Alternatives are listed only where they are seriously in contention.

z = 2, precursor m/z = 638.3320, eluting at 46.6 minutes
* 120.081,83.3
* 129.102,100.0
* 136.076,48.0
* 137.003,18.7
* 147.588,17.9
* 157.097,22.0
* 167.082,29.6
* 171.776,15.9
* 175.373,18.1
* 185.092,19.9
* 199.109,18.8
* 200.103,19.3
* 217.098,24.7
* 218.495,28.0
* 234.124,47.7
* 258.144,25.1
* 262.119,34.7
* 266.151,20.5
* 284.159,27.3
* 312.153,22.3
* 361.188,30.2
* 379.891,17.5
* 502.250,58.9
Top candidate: NFVAQLTPEEK
How sure: 65%
Other candidates: n/a
Measured neutral mass: 1274.649 Da
Fragment assignments:
  120.081 immonium F
  129.102 y1-H2O
  234.124 a2
  258.144 y2-H2O
  262.119 b2
  361.188 b3
  502.250 y4

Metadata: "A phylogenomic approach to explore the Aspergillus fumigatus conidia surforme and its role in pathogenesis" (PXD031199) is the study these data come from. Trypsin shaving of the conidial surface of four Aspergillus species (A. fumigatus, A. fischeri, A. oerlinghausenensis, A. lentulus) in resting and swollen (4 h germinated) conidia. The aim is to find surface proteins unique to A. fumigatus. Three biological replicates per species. Digestion: trypsin. MS/MS acquired on Q Exactive HF.